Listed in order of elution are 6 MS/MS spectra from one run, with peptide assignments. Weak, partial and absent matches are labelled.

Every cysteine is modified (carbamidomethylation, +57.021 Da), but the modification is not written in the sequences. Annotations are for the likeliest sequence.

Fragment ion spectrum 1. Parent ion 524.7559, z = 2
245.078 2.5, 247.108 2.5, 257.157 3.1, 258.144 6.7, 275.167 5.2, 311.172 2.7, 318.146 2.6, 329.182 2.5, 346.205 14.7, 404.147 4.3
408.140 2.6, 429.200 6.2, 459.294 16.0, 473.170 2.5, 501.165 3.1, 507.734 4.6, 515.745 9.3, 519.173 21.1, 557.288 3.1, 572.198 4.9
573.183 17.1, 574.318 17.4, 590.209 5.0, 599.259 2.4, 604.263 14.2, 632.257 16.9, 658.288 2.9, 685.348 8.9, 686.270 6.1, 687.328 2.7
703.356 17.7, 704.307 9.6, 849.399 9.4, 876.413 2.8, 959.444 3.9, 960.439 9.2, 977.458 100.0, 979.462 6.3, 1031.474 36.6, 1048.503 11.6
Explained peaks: -
Best hit: unknown

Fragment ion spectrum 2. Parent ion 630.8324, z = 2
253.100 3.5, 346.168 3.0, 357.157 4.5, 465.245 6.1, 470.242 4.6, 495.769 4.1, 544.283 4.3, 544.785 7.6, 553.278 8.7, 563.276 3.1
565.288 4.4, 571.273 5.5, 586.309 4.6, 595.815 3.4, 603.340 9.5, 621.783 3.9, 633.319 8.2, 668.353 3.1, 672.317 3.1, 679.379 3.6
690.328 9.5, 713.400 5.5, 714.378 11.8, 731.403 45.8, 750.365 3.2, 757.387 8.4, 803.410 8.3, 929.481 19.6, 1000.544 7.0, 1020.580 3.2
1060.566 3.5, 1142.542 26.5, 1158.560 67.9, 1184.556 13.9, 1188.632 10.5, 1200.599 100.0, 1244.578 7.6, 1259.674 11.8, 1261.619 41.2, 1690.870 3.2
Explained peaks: -
Best hit: no reliable match

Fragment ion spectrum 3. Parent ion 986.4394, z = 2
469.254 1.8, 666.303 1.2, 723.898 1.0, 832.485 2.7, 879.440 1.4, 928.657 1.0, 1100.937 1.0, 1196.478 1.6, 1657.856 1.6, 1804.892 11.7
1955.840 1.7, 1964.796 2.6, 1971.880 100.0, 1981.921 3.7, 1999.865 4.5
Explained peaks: -
Best hit: no peptide assigned

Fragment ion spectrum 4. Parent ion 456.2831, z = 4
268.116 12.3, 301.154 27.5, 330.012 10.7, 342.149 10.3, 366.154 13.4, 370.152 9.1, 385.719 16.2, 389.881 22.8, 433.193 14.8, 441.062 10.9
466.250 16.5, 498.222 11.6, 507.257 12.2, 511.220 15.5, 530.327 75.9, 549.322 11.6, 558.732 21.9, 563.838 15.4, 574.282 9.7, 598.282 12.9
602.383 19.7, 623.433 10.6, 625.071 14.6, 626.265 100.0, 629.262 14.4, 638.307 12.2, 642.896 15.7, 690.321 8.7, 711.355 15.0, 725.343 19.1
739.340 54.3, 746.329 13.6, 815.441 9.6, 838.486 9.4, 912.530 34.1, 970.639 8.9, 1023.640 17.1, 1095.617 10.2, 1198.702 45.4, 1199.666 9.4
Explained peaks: -
Best hit: no confident match

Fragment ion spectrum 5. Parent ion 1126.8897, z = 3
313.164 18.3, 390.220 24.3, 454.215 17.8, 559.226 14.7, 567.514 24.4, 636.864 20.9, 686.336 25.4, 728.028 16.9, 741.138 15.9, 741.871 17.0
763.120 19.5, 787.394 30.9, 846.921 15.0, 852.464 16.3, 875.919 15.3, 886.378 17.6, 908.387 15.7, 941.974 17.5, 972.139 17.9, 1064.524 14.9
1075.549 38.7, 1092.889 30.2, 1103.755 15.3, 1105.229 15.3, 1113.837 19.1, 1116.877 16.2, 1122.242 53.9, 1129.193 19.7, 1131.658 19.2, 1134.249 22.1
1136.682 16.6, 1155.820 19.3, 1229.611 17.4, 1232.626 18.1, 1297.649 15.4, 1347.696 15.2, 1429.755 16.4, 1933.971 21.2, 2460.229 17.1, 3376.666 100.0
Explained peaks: y10 1064.52; y16++ 846.92; y18 +QL 1933.97
Best hit: EQQLGYAQQALSQQLQQESGVEMDSLVSGVK
Conf.: very low, 30%
Other candidates: FFCNLRPEVDITKDFTAYVQFSYFDKK - very low, 10%

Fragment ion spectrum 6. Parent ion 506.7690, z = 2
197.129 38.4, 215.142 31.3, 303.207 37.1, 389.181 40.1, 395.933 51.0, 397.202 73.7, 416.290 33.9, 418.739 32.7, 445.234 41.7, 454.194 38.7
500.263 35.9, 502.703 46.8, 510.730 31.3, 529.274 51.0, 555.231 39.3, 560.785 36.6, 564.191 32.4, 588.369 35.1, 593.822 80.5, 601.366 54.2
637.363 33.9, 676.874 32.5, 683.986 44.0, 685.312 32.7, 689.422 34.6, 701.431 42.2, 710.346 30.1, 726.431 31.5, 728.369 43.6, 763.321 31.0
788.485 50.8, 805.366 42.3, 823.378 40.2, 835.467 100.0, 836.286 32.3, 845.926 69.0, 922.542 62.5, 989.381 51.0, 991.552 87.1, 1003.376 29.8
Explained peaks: -
Best hit: not identified

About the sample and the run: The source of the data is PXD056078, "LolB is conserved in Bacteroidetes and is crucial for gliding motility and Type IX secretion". The origin of the sample is Flavobacterium johnsoniae. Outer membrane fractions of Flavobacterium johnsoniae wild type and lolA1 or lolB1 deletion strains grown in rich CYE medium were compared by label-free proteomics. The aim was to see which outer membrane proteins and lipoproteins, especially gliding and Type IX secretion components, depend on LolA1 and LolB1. The proteins underwent trypsin digestion. MS used: timsTOF Pro.